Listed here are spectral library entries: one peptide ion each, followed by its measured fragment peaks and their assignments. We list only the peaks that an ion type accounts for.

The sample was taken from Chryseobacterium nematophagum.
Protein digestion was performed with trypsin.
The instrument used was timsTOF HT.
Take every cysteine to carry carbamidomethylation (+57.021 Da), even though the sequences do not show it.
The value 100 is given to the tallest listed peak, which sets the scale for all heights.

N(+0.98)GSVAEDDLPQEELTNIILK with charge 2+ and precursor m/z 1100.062
[341.143, 6] b_4-18
[359.163, 5] b_4
[373.284, 10] y_3
[430.197, 10] b_5
[559.237, 9] b_6
[600.412, 10] y_5
[649.367, 5] y_11^2
[674.266, 11] b_7
[701.457, 13] y_6
[789.287, 21] b_8
[814.541, 13] y_7
[874.378, 5] a_9
[884.364, 30] b_9-18
[902.374, 46] b_9
[943.586, 12] y_8
[1297.738, 49] y_11
[1939.926, 9] b_18
[2199.103, 100] precursor
Chance of being right: 0.95

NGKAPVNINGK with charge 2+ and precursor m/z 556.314
[283.138, 4] b_3-17
[301.155, 3] y_3-17
[311.172, 5] int. PVN
[318.181, 3] y_3
[353.196, 5] b_4-18
[354.179, 6] b_4-17
[371.201, 21] b_4
[424.254, 7] int. PVNI
[431.260, 5] y_4
[545.304, 5] y_5
[547.307, 3] precursor-18^2
[547.801, 16] precursor-17^2
[644.373, 3] y_6
[681.367, 7] b_7
[724.395, 14] y_7-17
[741.427, 100] y_7
[794.452, 10] b_8
[795.432, 9] y_8-17
[812.457, 30] y_8
[940.553, 3] y_9
[997.573, 15] y_10
[1111.621, 93] precursor
Chance of being right: 0.99

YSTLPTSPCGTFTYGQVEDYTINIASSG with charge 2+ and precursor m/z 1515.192
[321.138, 7] y_4
[352.152, 10] b_3
[434.224, 17] y_5
[447.224, 10] b_4-18
[465.231, 22] b_4
[548.268, 100] y_6
[645.334, 8] b_6-18
[661.350, 9] y_7
[663.339, 31] b_6
[732.353, 24] b_7-18
[750.363, 54] b_7
[762.391, 13] y_8
[925.460, 5] y_9
[1007.449, 7] b_9
[1040.502, 7] y_10
[1165.532, 6] b_11
[1169.536, 10] y_11
[1268.600, 6] y_12
[1312.590, 8] b_12
[1413.633, 9] b_13
[1576.703, 13] b_14
[2368.990, 10] b_21
[2464.118, 23] b_22-18
[2565.164, 8] y_24
[2596.148, 11] b_23
[2691.217, 20] b_24-18
[2763.283, 8] b_25-17
[2780.290, 30] b_25
[2936.353, 17] b_27-18
Chance of being right: 0.99